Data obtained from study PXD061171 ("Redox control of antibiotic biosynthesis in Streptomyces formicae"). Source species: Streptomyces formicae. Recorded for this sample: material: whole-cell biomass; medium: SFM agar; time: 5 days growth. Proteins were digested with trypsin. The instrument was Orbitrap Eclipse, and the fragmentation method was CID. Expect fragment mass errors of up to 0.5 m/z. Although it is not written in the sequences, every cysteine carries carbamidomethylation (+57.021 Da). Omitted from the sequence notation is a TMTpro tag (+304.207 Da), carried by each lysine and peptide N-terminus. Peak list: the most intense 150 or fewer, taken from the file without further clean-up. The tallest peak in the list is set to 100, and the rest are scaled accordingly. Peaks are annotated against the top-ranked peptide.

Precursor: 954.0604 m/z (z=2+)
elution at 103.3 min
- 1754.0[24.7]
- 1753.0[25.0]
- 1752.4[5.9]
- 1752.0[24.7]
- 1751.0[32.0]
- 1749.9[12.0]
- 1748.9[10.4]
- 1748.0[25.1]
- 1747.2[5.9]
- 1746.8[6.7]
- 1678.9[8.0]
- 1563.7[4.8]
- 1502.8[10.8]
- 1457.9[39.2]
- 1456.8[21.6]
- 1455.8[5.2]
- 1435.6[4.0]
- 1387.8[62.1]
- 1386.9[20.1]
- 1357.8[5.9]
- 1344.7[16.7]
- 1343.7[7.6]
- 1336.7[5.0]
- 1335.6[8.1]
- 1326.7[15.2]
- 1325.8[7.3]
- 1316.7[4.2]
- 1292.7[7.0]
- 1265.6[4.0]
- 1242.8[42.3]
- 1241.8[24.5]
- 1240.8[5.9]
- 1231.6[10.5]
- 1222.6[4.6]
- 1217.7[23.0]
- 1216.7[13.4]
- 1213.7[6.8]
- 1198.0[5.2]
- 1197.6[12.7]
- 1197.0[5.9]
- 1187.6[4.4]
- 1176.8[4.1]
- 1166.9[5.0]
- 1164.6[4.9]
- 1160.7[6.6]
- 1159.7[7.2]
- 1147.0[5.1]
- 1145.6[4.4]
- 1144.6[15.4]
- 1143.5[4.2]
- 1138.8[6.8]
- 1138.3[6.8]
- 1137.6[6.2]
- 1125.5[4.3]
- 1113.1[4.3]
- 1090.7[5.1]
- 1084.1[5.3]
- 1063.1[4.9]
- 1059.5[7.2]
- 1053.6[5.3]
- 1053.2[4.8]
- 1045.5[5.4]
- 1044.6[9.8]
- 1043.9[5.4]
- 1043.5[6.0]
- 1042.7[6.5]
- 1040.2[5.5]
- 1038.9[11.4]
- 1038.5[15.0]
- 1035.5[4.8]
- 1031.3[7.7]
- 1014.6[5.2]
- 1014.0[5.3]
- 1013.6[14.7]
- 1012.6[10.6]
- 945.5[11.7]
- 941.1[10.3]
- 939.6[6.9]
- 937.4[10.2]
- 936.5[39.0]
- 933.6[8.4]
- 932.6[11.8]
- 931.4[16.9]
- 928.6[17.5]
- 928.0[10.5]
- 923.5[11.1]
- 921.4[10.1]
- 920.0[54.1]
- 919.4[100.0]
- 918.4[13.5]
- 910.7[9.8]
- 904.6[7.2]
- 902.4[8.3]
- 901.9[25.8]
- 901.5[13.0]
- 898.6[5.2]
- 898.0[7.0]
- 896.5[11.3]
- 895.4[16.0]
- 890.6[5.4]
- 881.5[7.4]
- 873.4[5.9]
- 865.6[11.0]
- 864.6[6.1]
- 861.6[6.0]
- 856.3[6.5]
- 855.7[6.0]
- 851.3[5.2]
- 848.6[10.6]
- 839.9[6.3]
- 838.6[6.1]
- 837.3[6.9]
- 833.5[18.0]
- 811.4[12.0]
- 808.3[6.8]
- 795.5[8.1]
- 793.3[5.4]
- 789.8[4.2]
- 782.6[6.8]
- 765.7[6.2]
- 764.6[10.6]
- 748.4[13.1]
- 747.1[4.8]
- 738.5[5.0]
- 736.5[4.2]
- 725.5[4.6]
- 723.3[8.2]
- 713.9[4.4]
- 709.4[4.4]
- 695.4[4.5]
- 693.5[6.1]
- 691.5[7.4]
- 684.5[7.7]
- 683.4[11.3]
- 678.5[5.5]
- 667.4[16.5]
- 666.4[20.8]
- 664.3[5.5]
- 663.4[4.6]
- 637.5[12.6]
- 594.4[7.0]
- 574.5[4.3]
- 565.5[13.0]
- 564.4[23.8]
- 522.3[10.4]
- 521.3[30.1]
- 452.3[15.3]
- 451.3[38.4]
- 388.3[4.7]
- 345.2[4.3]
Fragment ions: y1 +K 451.3; y2 +L 564.4; y4 +SI 764.6; y5 +T 865.6; y6 +F 1012.6; y7 +F 1159.7; y8 +G 1216.7; y10 +GL 1386.9; b2 +TD 521.3; b4 +GL 691.5; b5 +G 748.4; b6 +F 895.4; b7 +F 1042.7; b10 +TSI 1343.7; b11 +L 1456.8; y5-NH3 848.6; b10-H2O 1325.8; a4 663.4; y1 isotope 452.3; b2 isotope 522.3; y4 isotope 765.7; b6 isotope 896.5; y7 isotope 1160.7
Rank 1: TDGLGFFTSILK
Conf.: 0.90
Next best: none in contention
Precursor error: +0.1 ppm | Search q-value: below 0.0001 | Protein: Phosphoribosylformylglycinamidine synthase subunit PurQ (purQ, A0A291QBR7) | Protein positions: 210-221 | Taxon: Streptomyces formicae | Measured neutral mass: 1906.106 Da